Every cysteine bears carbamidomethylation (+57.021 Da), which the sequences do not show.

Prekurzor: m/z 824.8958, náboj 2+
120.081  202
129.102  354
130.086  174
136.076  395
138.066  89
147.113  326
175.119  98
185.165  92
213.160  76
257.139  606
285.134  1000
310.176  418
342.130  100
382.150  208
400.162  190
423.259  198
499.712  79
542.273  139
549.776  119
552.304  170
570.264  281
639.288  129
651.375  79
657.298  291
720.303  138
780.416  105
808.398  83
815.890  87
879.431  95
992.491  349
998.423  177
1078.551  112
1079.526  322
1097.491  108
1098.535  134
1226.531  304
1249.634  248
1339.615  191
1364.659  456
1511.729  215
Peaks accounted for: F immonium = 120.081, y1-H2O = 129.102, y1-NH3 = 130.086, Y immonium = 136.076, y1 = 147.113, a2 = 257.139, b2 = 285.134, y2 = 310.176, int. PDE = 342.130, b3-H2O = 382.150, b3 = 400.162, y3 = 423.259, b9^2 = 499.712, a5 = 542.273, y4 = 552.304, b5 = 570.264, b6-H2O = 639.288, y5 = 651.375, b6 = 657.298, y6 = 780.416, parent-H2O^2 = 815.890, y8 = 992.491, b9 = 998.423, y9 = 1079.526, b10 = 1097.491, b11 = 1226.531, y11 = 1249.634, b12 = 1339.615, y12 = 1364.659, y13 = 1511.729
Likeliest peptide: HFDGLSPDEVELYK - 0.99
PTMs: none; Elemental formula: C75H109N17O25; Error: -0.6 ppm; Explained intensity: 88%; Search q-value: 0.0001; From protein: Ankyrin repeat protein 1 (GL50803_0041212, A0A644EYT1); Observed mass: 1647.777 Da

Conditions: Organism: Giardia lamblia ATCC 50803. The sample was digested using trypsin. Fragmentation was carried out by HCD, with Q Exactive Plus as the instrument.